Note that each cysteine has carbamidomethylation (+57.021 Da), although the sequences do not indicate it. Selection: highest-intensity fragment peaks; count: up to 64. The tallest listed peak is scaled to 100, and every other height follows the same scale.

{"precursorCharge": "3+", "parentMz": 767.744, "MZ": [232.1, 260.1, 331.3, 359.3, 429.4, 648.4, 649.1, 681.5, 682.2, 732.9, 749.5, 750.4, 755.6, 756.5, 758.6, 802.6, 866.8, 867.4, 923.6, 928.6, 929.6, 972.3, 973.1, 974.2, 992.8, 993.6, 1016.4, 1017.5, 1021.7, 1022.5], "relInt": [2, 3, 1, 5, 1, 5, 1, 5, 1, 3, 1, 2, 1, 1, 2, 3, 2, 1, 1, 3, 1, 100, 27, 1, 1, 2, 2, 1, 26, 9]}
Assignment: CVVPIEGSGGLLSVFELDKPGK
Posterior probability: 0.90
Monoisotopic mass: 2300.2086 Da
Backbone bonds with an ion: 3 of 21
Measured neutral mass: 2300.210 Da
Order taken from the database: C1-V2, P4-E6, G7-K22
Ions assigned:
972.3: y19²⁺
1021.7: y20²⁺
359.3: b3
648.4: y19³⁺
260.1: b2
802.6: y16²⁺
232.1: a2

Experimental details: The origin of the sample is Magallana gigas. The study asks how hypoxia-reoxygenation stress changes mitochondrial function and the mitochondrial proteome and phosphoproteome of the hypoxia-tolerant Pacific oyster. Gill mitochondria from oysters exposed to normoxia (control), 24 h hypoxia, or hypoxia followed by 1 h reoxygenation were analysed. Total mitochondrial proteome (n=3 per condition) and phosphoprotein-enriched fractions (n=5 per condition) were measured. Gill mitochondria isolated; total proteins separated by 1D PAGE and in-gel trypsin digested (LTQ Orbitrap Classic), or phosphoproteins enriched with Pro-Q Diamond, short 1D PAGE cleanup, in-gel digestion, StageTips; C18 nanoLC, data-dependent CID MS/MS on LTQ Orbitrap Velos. The sample: material: gill mitochondria; extract: phosphoprotein-enriched mitochondrial proteins. Digested with trypsin. Fragment tolerance: 0.5 m/z.